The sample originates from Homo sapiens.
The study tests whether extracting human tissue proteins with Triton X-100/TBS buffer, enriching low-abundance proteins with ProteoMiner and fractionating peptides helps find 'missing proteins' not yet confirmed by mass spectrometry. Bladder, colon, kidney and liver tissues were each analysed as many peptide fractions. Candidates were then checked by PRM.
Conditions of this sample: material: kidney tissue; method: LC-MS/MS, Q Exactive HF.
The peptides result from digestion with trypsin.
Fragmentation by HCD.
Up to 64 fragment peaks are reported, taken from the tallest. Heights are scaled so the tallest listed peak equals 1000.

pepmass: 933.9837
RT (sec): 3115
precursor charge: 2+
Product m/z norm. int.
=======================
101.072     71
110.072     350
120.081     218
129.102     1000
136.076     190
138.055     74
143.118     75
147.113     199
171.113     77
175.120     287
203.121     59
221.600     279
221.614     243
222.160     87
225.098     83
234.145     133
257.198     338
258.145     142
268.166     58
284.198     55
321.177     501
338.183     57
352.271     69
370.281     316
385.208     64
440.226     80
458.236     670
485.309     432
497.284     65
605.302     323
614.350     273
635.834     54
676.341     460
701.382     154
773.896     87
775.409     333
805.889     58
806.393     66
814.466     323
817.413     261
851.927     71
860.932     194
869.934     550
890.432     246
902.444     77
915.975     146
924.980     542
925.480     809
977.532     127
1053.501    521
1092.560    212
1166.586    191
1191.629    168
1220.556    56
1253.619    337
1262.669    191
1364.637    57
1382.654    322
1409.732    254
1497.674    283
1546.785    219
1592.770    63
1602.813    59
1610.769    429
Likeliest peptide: KKLDESIYDVAFHSSK
ID confidence: firm
PTMs: none | Elemental formula: C84H131N21O27 | Monoisotopic mass: 1865.9523 Da | Mass error: +0.3 ppm | Share of listed intensity explained: 87% | Bond coverage: 15 of 15 | Protein's organism: Homo sapiens | Measured neutral mass: 1865.953 Da | Order not shown by the fragments: none
Peak labels:
ion	m/z
y1-H2O	129.10
parent-NH3++	925.48
y4	458.24
y15++	869.93
parent-H2O++	924.98
y9	1053.50
y3	321.18
y6	676.34
b4	485.31
y14	1610.77
immonium H	110.07
b2	257.20
y11	1253.62
y7	775.41
b7	814.47
y5	605.30
y12	1382.65
b3	370.28
y13	1497.67
b5	614.35
b14++	817.41
b12	1409.73
y8	890.43
b13	1546.79
immonium F	120.08
b9	1092.56
y1	147.11
b15++	860.93
y10	1166.59
b11	1262.67
immonium Y	136.08
b10	1191.63
b6	701.38
y2	234.15
b8	977.53
b13++	773.90
int(HS)	225.10
y4-H2O	440.23
int(VA)	171.11
int(VA-CO)	143.12
b15-H2O++	851.93
b3-H2O	352.27
y14++ 13C	806.39
y14-H2O	1592.77
y14++	805.89
y12-H2O	1364.64